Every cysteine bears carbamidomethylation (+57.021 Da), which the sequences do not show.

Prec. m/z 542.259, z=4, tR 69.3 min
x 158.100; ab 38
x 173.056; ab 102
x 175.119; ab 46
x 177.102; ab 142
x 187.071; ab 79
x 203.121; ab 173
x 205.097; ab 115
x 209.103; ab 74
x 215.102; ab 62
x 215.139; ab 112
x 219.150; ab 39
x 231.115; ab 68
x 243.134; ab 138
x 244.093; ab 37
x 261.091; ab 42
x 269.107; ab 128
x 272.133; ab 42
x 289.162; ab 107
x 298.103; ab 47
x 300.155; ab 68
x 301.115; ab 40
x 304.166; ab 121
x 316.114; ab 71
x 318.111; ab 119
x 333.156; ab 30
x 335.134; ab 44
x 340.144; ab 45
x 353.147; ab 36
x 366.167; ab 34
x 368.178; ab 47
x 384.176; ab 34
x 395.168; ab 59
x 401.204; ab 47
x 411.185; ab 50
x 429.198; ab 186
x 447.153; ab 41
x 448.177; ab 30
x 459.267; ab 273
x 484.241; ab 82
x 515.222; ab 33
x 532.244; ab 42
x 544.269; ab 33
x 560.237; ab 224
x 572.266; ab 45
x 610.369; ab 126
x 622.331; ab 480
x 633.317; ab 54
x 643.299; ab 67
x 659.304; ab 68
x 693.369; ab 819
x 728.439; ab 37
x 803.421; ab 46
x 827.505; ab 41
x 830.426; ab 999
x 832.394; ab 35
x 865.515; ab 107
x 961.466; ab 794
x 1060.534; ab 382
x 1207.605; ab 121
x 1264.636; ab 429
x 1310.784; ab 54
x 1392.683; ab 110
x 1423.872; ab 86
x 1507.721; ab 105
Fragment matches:
| m/z | ion |
|---|---|
| 830.426 | y(8) |
| 693.369 | y(7) |
| 961.466 | y(9) |
| 622.331 | y(6) |
| 1264.636 | y(12) |
| 1060.534 | y(10) |
| 459.267 | y(5) |
| 560.237 | b(5) |
| 429.198 | b(4) |
| 203.121 | MV-28 internal |
| 177.102 | GF-28 internal |
| 243.134 | b(2) |
| 269.107 | MH internal |
| 304.166 | GFV internal |
| 1207.605 | y(11) |
| 318.111 | GEM internal |
| 205.097 | GF internal |
| 215.139 | a(2) |
| 1392.683 | y(14) |
| 289.162 | y(3) |
| 1507.721 | y(15) |
| 173.056 | DG internal |
| 187.071 | EG internal |
| 209.103 | HA internal |
| 316.114 | EGE internal |
| 231.115 | MV internal |
| 659.304 | b(6) |
| 300.155 | b(3) |
| 215.102 | VD internal |
| 411.185 | b(4)-18 |
| 401.204 | a(4) |
| 298.103 | EGE-18 internal |
| 368.178 | VMH internal |
| 175.119 | y(1) |
| 340.144 | MHA internal |
| 532.244 | a(5) |
| 272.133 | y(3)-17 |
| 261.091 | EM internal |
| 447.153 | EGEM internal |
| 301.115 | DGAG internal |
| 244.093 | DGA internal |
| 333.156 | GAGF internal |
Hits: {"LEGEMVDGAGFVMHAYGLGGR": "99%"}
PTMs: none
Explained intensity: 86%
Backbone bonds with an ion: 16 of 20
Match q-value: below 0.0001
Protein match: FAD dependent oxidoreductase domain-containing protein (SMACR_02862, A0A8S8ZS38)
Location: 340-360
Organism: Sordaria macrospora

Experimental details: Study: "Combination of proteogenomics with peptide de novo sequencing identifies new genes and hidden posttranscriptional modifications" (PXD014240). Derived from Sordaria macrospora. Digest: trypsin.